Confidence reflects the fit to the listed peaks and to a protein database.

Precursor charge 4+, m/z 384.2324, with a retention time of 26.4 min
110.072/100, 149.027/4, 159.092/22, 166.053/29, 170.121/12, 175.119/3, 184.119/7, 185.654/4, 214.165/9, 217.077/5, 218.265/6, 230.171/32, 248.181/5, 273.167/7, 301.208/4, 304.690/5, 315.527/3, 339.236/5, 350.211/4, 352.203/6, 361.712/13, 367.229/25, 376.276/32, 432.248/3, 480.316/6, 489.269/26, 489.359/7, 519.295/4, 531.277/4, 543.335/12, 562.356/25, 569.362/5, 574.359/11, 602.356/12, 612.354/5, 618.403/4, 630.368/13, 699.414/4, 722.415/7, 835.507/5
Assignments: 376.28 (y1); 562.36 (y2); 699.41 (y3); 350.21 (y3 2+); 352.20 (y6 3+); 367.23 (b1); 184.12 (b1 2+); 480.32 (b2); 304.69 (b3 2+); 722.42 (b4); 361.71 (b4 2+); 835.51 (b5); 273.17 (y2-NH3 2+); 519.30 (y6-NH3 2+); 339.24 (a1); 110.07 (immonium H); 159.09 (immonium W); 230.17 (intact tag)
Sequence: (tmt)-HLQNLHWK(tmt) (very high, 99%)
Mods: a TMT 6/10/11-plex tag on the N-terminus and a TMT 6/10/11-plex tag on K8; Formula: C66[13C]8H114N18[15N]2O15; Precursor error: +1.5 ppm; Share of listed intensity explained: 63%; Protein match: tRNA (guanine(27)-N(2))-dimethyltransferase (Trmt1l, Q496Z9); Protein positions: 133-140; Protein's organism: Rattus norvegicus; Measured neutral mass: 1532.900 Da; Stretches of unproven order: none

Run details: The sample under study is from Rattus norvegicus. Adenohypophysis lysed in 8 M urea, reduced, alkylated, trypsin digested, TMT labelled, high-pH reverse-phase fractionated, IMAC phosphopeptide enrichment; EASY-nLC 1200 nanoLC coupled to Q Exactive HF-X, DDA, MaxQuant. Sample conditions: material: adenohypophysis; multiplexed conditions: negative control and GnRH (gonadorelin) treated. The digestion used trypsin. Fragmentation was carried out by HCD.